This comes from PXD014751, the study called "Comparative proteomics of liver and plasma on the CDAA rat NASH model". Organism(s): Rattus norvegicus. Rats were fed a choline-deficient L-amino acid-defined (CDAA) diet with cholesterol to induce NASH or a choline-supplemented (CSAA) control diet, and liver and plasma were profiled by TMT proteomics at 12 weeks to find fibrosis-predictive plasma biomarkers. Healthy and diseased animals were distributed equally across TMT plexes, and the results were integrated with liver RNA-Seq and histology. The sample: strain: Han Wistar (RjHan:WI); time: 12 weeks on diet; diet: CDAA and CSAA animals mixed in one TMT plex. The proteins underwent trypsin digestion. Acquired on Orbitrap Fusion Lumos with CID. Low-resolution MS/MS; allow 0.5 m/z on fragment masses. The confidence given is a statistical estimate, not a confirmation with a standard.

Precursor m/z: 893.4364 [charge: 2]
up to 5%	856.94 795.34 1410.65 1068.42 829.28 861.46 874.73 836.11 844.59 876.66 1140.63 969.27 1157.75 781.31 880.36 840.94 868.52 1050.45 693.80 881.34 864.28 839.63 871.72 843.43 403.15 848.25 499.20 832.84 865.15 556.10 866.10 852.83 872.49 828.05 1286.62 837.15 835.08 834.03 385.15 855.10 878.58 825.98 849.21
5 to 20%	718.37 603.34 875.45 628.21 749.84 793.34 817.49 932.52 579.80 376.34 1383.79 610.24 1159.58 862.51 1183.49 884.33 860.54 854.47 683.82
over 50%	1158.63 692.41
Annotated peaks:
376.34: y1
385.15: b4-H2O
403.15: b4
579.80: y9^2
603.34: y4
610.24: b6-H2O
628.21: b6
692.41: y11^2
718.37: y5
749.84: y12^2
793.34: y13^2
817.49: y6
854.47: b8
932.52: y7
969.27: b9
1050.45: b10-H2O
1068.42: b10
1140.63: y9-H2O
1158.63: y9
1159.58: y9+i
1183.49: b11
1383.79: y11
1410.65: b14
Plausible peptides: {"EASDPQPEDVDGGLK[TMT6plex]": "99%"}
Explained intensity: 72%
Cleavages seen: 9 of 14
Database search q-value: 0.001
Measured neutral mass: 1784.858 Da
Stretches of unproven order: E1-A2, P5-Q6, P7-E8, G12-L14